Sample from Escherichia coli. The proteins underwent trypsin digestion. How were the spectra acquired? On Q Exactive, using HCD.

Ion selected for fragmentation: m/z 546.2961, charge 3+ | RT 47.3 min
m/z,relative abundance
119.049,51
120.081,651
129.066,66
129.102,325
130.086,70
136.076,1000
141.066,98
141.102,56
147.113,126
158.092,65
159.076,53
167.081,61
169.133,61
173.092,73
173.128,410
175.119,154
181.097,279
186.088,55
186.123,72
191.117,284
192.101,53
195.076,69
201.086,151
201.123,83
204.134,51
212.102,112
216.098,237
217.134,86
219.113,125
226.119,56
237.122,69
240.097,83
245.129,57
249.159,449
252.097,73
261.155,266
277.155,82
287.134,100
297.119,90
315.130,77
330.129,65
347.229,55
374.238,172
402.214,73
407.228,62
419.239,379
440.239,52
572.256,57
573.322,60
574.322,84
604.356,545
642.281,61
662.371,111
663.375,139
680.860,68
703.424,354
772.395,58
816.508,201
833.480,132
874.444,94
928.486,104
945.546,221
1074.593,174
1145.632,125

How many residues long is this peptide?
14 residues long.

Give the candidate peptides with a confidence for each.
IYTNAEELVGKPFR (confidence 99%)

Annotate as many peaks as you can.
{"y1 +R": 175.119, "y3 +PF": 419.239, "y5 +GK": 604.356, "y6 +V": 703.424, "y7 +L": 816.508, "y8 +E": 945.546, "y9 +E": 1074.593, "y10 +A": 1145.632, "y10(2+)": 573.322, "y12(2+) +TN": 680.860, "b2 +IY": 277.155, "y1-NH3": 158.092, "y3-NH3": 402.214, "a2": 249.159, "internal AE-CO": 173.092, "internal NA": 186.088, "internal GK": 186.123, "internal AE": 201.086, "internal TN": 216.098, "internal PF-CO": 217.134, "internal PF": 245.129, "internal TNA": 287.134, "internal NAE-H2O": 297.119, "internal NAE": 315.130, "internal AEE": 330.129, "F immonium": 120.081, "Y immonium": 136.076}

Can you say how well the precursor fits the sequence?
The theoretical m/z is 546.2946, which gives an error of +2.7 ppm.